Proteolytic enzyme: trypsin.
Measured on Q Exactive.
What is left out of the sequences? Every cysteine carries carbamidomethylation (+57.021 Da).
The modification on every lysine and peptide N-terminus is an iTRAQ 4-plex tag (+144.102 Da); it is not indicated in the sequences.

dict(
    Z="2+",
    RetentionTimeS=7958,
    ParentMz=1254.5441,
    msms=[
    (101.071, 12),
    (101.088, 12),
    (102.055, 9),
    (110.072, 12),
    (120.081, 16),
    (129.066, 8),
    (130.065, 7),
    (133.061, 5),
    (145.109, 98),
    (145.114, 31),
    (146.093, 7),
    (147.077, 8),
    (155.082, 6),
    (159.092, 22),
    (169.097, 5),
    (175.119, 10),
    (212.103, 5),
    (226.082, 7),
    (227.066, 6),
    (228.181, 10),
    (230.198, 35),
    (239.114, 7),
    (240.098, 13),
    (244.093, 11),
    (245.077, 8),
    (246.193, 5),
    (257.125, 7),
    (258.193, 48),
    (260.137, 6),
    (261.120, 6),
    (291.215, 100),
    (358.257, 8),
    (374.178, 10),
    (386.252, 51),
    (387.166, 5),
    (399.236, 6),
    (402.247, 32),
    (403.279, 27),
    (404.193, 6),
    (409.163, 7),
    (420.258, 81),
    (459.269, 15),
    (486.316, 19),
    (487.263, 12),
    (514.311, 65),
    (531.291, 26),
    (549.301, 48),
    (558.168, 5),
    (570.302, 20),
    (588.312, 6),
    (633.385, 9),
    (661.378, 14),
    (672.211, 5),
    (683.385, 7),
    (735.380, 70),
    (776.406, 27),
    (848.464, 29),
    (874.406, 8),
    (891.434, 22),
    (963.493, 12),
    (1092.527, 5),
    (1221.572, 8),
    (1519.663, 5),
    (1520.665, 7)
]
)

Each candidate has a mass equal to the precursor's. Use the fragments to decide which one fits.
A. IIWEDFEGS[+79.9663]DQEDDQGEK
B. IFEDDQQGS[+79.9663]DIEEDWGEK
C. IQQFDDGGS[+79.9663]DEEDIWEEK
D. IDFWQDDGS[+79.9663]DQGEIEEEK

Answer: C, IQQFDDGGS[+79.9663]DEEDIWEEK. b and y ions matched in the spectrum: 3 for A, 3 for B, 14 for C and 4 for D.

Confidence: 0.99
Fragment annotation: 101.071 is Imm-Q, 102.055 is Imm-E, 120.081 is Imm-F, 145.109 is whole tag, 159.092 is Imm-W, 227.066 is internal DE-H2O, 230.198 is a1, 245.077 is internal DE, 257.125 is internal QQ, 258.193 is b1, 291.215 is y1, 358.257 is a2, 386.252 is b2, 402.247 is y2-H2O, 404.193 is internal QQF, 420.258 is y2, 486.316 is a3, 514.311 is b3, 531.291 is y3-H2O, 549.301 is y3, 633.385 is a4, 661.378 is b4, 735.380 is y4, 776.406 is b5, 848.464 is y5, 874.406 is b6-NH3, 891.434 is b6, 963.493 is y6, 1092.527 is y7, 1221.572 is y8, 1519.663 is y12-H3PO4, 1520.665 is y12-H3PO4 isotope